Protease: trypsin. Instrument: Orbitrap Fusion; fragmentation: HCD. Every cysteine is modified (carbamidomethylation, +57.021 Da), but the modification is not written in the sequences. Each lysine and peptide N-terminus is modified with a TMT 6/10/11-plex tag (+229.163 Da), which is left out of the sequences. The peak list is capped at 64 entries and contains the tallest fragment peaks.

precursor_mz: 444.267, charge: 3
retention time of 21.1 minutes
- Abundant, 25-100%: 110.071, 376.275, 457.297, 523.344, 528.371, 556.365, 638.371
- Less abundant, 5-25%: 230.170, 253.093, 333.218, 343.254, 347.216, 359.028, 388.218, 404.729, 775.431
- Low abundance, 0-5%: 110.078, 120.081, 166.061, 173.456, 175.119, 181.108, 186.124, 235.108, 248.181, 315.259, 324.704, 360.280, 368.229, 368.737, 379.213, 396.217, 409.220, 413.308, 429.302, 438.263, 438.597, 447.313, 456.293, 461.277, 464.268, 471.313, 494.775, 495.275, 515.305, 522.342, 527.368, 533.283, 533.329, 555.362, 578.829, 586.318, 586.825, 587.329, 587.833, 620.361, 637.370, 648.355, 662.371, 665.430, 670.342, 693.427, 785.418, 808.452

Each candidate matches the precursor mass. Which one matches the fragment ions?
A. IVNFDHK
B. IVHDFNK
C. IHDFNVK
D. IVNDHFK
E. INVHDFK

E
The counts of b and y ions that match are 6 for A, 3 for B, 4 for C, 9 for D and 13 for E.

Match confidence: 99%
Peak labels:
| m/z | ion |
|---|---|
| 110.071 | imm(H) |
| 120.081 | imm(F) |
| 230.170 | intact tag |
| 253.093 | internal HD |
| 315.259 | a1 |
| 343.254 | b1 |
| 347.216 | b4^2+ |
| 376.275 | y1 |
| 379.213 | y4-H2O^2+ |
| 388.218 | y4^2+ |
| 396.217 | b5-NH3^2+ |
| 404.729 | b5^2+ |
| 429.302 | a2 |
| 438.263 | precursor-H2O^3+ |
| 438.597 | precursor-NH3^3+ |
| 457.297 | b2 |
| 494.775 | y6^2+ |
| 495.275 | y6^2+ iso1 |
| 523.344 | y2 |
| 528.371 | a3 |
| 556.365 | b3 |
| 620.361 | y3-H2O |
| 638.371 | y3 |
| 665.430 | a4 |
| 693.427 | b4 |
| 775.431 | y4 |
| 808.452 | b5 |